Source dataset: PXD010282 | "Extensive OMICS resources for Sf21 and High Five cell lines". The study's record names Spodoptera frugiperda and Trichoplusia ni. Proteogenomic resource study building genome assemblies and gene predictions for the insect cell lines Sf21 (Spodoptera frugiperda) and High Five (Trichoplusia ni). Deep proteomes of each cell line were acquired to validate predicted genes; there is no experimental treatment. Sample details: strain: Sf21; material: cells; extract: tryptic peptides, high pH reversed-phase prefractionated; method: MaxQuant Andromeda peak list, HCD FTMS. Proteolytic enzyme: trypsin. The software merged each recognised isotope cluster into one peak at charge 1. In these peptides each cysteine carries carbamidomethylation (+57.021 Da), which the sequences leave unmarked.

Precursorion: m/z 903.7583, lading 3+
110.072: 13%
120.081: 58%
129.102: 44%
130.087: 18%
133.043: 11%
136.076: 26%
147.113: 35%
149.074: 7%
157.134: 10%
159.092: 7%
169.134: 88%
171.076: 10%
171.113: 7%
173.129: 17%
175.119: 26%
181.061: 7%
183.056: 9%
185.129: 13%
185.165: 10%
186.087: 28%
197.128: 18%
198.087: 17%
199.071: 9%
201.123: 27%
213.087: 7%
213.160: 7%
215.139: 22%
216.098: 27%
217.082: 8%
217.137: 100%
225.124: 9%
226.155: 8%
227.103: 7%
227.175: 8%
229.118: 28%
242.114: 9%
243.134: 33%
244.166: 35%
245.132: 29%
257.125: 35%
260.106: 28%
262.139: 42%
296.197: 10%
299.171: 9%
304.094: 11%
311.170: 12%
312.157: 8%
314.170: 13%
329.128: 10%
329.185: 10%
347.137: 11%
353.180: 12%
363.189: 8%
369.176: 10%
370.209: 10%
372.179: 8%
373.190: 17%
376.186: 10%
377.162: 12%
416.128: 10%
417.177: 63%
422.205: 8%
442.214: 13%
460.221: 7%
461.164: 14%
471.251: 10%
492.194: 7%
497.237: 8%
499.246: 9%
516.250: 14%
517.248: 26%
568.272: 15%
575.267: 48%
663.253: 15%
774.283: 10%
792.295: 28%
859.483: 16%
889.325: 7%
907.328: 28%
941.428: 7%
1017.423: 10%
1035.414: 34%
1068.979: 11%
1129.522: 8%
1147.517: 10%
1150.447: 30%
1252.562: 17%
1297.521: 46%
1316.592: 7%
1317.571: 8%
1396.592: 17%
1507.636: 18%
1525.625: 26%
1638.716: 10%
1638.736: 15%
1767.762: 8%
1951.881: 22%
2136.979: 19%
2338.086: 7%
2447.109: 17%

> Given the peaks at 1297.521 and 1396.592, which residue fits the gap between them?
Measured gap 99.071 versus residue mass 99.068: a match to valine (V).

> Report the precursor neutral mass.
In daltons, 2708.253, from (m/z − 1.00728) × 3.

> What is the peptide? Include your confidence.
IMQSLGQALEIEVFDKDEGNDDDK
Match probability: 99%

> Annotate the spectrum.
{"y1": 147.11, "y2": 262.14, "y3": 377.16, "y4": 492.19, "y6": 663.25, "y7": 792.30, "y8": 907.33, "y9": 1035.41, "y10": 1150.45, "y11": 1297.52, "y12": 1396.59, "y13": 1525.63, "y14": 1638.72, "y15": 1767.76, "y17": 1951.88, "y19": 2136.98, "y19++": 1068.98, "b2": 245.13, "b3": 373.19, "b4": 460.22, "y1-H2O": 129.10, "y1-NH3": 130.09, "y7-H2O": 774.28, "y8-H2O": 889.33, "y9-H2O": 1017.42, "y13-H2O": 1507.64, "y22-H2O": 2447.11, "b4-H2O": 442.21, "a2": 217.14, "GQA internal": 257.13, "LGQ internal": 299.17, "QSL-H2O internal": 311.17, "ALE internal": 314.17, "MQS-H2O internal": 329.13, "QSL internal": 329.19, "MQS internal": 347.14, "LGQA internal": 370.21, "EIE internal": 372.18, "EVF internal": 376.19, "F immonium": 120.08}